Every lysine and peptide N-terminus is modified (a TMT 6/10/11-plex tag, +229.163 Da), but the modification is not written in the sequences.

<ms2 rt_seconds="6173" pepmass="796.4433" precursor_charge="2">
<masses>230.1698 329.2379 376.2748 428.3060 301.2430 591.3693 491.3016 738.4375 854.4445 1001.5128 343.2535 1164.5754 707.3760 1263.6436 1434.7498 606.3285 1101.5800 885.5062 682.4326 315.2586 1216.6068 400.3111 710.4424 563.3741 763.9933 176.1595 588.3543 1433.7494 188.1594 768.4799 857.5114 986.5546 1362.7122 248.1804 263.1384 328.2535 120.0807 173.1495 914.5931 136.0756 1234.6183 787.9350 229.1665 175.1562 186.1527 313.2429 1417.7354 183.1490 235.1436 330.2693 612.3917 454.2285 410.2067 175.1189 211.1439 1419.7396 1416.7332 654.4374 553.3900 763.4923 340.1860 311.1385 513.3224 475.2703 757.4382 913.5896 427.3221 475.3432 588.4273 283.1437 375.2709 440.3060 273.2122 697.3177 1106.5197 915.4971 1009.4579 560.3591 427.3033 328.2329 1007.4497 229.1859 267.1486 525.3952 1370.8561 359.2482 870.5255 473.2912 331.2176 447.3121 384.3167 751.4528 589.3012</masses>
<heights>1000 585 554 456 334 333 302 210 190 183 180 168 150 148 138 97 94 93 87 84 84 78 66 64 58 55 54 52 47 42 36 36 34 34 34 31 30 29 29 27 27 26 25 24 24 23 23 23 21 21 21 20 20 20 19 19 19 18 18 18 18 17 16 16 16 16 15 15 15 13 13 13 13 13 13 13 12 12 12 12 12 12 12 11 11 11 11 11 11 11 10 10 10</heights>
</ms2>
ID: VVYFFTDDK [99%]
Chemical formula: C71[13C]8H116N12[15N]2O20
Monoisotopic mass: 1590.8699 Da
Error: +1.3 ppm
Matched intensity: 77%
Backbone bonds with an ion: 8 of 8
Identified fragments: 120.08 = F immonium, 136.08 = Y immonium, 230.17 = whole tag, 235.14 = int(VY-CO), 263.14 = int(VY), 283.14 = int(YF-CO), 301.24 = a1, 311.14 = int(YF), 329.24 = b1, 359.25 = y1-NH3, 376.27 = y1, 400.31 = a2, 410.21 = int(VYF), 428.31 = b2, 473.29 = y2-H2O, 491.30 = y2, 563.37 = a3, 589.30 = y3-NH3, 591.37 = b3, 606.33 = y3, 707.38 = y4, 710.44 = a4, 738.44 = b4, 787.94 = parent-NH3++, 854.44 = y5, 857.51 = a5, 885.51 = b5, 986.55 = b6, 1001.51 = y6, 1101.58 = b7, 1164.58 = y7, 1216.61 = b8, 1263.64 = y8

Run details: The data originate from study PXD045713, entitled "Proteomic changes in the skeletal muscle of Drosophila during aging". The sample derives from Drosophila melanogaster. Sample conditions: run type: fraction series; strain: w1118; material: thorax (skeletal muscle), male; mixed conditions: age 1 week and 8 weeks; fraction: 8. Cleavage enzyme: trypsin. MS/MS on Orbitrap Fusion, fragmentation by HCD.